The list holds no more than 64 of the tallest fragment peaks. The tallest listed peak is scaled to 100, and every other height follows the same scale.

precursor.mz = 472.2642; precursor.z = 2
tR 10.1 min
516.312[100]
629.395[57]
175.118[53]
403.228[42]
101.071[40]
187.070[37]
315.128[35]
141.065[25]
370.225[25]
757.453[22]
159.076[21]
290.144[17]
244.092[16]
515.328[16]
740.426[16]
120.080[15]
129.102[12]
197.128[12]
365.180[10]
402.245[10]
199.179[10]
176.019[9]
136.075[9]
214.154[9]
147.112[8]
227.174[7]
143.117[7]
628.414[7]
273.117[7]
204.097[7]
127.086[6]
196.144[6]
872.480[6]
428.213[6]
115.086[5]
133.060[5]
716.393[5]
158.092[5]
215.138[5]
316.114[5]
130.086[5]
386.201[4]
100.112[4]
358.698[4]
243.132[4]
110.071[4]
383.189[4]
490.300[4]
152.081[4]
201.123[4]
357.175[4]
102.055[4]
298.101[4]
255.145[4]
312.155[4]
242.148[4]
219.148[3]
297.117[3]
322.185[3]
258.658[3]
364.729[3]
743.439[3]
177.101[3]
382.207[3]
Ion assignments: 516.312 is y4, 629.395 is y5, 175.118 is y1, 403.228 is y3, 101.071 is immonium Q, 187.070 is b2, 315.128 is b3, 757.453 is y6, 159.076 is a2, 290.144 is y2, 244.092 is int. DQ, 740.426 is y6-NH3, 199.179 is int. IL-CO, 214.154 is int. QI-CO, 227.174 is int. IL, 273.117 is y2-NH3, 872.480 is y7, 428.213 is b4, 158.092 is y1-NH3, 386.201 is y3-NH3, 357.175 is int. DQI, 298.101 is b3-NH3, 242.148 is int. QI, 297.117 is b3-H2O, 258.658 is y4²⁺
Proposed peptide: ADQILLN[Deamidated]R (prob. 99%)
Mods: deamidation on N7
Calculated monoisotopic mass: 942.5134 Da
Error: +0.4 ppm
Explained intensity: 65%
Cleavages seen: 7 of 7
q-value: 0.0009
Protein: Glutamate dehydrogenase, mitochondrial (gluD, Q54KB7)
Taxon: Dictyostelium discoideum
Order not shown by the fragments: none

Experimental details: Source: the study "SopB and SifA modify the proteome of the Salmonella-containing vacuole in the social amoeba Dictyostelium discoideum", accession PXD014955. The study covers Dictyostelium discoideum and Salmonella enterica subsp. enterica serovar Typhimurium str. 14028S. Proteolysis: trypsin. The fragmentation method was HCD, and the measurements were made on Q Exactive.